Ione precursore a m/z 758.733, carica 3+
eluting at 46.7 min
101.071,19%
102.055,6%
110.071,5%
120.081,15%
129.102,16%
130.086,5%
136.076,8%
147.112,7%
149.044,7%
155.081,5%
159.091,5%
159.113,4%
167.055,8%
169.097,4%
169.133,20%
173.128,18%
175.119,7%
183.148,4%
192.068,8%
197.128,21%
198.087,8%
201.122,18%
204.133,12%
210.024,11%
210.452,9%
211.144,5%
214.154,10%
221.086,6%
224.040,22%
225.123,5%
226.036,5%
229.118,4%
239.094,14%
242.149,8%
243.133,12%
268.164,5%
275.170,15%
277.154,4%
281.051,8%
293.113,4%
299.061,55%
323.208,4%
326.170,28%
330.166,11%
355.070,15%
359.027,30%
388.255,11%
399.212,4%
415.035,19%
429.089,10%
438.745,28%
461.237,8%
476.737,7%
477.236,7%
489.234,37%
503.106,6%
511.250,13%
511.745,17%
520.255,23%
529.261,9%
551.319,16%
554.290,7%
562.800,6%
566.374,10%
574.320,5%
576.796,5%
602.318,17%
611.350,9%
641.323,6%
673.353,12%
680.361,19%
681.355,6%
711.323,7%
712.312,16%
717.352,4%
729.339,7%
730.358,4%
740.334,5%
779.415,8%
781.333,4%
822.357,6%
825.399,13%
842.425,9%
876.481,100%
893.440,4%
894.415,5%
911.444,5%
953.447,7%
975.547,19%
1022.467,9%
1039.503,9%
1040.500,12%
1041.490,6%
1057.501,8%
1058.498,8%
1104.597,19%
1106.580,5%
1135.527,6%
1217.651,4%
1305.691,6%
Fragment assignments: [(101.071, "a_1"), (102.055, "immonium E"), (129.102, "y_1-H2O"), (130.086, "y_1-NH3"), (136.076, "immonium Y"), (147.112, "y_1"), (204.133, "y_2"), (214.154, "a_2"), (225.123, "b_2-NH3"), (242.149, "b_2"), (275.170, "y_3"), (326.170, "internal EVP"), (330.166, "internal SIE"), (388.255, "y_4"), (438.745, "y_8++"), (476.737, "b_8-H2O++"), (477.236, "b_8-NH3++"), (489.234, "internal PVEY"), (520.255, "b_9-H2O++"), (529.261, "b_9++"), (551.319, "y_5"), (576.796, "b_10-H2O++"), (602.318, "internal PVEYI"), (641.323, "b_11-H2O++"), (673.353, "internal PVEYIA"), (680.361, "y_6"), (711.323, "b_6-H2O"), (712.312, "b_6-NH3"), (729.339, "b_6"), (825.399, "b_7-NH3"), (842.425, "b_7"), (876.481, "y_8"), (953.447, "b_8-NH3"), (975.547, "y_9"), (1039.503, "b_9-H2O"), (1040.500, "b_9-H2O isotope"), (1104.597, "y_10")]
Rank 1: QLEKDDIQSIEVPVEYIAGK 0.99
Formula: C101H164N24O35
Calculated mass: 2273.1791 Da
Backbone bonds with an ion: 13 of 19
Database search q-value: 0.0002
Residues the ladder does not order: Q1-L2, E3-D6, Q8-S9, P13-V14

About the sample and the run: Digestion: trypsin. Measurements were performed with Q Exactive HF as the instrument.